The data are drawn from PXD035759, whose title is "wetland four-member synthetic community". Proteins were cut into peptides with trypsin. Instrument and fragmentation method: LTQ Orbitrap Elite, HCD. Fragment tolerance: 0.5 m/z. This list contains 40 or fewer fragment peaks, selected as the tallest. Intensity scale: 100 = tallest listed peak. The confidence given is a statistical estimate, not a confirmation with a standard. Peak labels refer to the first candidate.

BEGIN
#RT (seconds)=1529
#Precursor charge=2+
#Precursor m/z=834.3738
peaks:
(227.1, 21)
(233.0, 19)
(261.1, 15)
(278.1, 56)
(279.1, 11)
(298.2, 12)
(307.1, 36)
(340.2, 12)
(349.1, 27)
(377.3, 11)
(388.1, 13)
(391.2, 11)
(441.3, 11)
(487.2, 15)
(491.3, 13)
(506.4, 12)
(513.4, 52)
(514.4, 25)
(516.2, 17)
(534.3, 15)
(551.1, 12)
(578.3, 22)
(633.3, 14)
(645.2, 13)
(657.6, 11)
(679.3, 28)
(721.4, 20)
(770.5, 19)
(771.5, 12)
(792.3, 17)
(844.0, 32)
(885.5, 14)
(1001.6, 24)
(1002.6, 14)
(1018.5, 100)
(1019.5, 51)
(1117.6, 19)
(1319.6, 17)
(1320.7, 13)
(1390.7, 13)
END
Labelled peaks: 377.3 is y3; 491.3 is y4; 578.3 is y5; 679.3 is y6; 792.3 is y7; 1018.5 is y9; 1117.6 is y10; 1319.6 is y12; 1390.7 is y13; 278.1 is b2; 349.1 is b3; 551.1 is b5; 261.1 is b2-NH3; 534.3 is b5-NH3; 633.3 is b6-NH3; 1019.5 is y9 13C; 1320.7 is y12 13C
Call: YNASDVPEITSNKDD
Estimated probability: 0.99
Modifications: none | Theoretical neutral mass: 1666.7322 Da | Mass error: +0.5 ppm | Bonds covered: 9 of 14 | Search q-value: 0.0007 | Protein: Probable pectate lyase C (Ccel_1656, B8I2L4) | Position in protein: 197-211 | Protein's organism: Ruminiclostridium cellulolyticum | Termini: one end was not made by the enzyme | Order not fixed by the main ion series: Y1-N2, S4-D5, P7-E8, K13-D15